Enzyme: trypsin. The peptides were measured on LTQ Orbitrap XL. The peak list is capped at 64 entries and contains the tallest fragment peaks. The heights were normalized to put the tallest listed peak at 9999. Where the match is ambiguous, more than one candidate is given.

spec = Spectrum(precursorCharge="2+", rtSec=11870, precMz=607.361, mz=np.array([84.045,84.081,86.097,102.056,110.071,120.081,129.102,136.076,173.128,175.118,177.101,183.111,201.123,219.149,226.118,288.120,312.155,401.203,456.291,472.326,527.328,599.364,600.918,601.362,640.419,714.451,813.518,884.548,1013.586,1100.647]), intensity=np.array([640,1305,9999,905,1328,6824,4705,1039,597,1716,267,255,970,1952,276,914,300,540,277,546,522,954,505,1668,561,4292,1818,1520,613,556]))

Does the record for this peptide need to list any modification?
No modifications to list.

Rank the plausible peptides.
  LSEAVLELLAR, 99%

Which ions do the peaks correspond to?
immonium E-H2O: 84.045
immonium L/I: 86.097
immonium E: 102.056
a_2: 173.128
y_1: 175.118
b_2-H2O: 183.111
b_2: 201.123
internal SEA: 288.120
b_3-H2O: 312.155
b_4: 401.203
y_4: 472.326
y_5: 601.362
y_6: 714.451
y_7: 813.518
y_8: 884.548
y_9: 1013.586
y_10: 1100.647